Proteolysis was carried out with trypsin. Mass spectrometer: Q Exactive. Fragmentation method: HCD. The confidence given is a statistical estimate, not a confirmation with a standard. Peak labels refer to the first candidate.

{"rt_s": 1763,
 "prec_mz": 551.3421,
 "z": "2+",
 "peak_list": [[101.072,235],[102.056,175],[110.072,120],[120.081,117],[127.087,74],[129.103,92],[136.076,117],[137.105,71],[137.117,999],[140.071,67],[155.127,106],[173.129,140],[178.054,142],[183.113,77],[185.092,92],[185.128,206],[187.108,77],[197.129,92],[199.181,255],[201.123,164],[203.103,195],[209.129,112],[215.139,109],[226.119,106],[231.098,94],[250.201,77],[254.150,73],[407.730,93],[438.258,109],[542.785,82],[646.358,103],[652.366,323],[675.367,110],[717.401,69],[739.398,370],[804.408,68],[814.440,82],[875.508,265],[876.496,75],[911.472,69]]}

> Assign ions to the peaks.
| m/z | ion |
|---|---|
| 185.128 | y_1 |
| 652.366 | y_5 |
| 739.398 | y_6 |
| 875.508 | y_7 |
| 438.258 | y_7^2 |
| 199.181 | a_2 |
| 101.072 | imm Q |
| 102.056 | imm E |

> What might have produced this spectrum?
ILK(+8)SPEIQR(+10)
Conf.: confident

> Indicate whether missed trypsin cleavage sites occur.
None present.

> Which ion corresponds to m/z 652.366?
Ion: y_5. m/z: 652.366. Corresponds to the last 5 residues (PEIQR), charge 1+.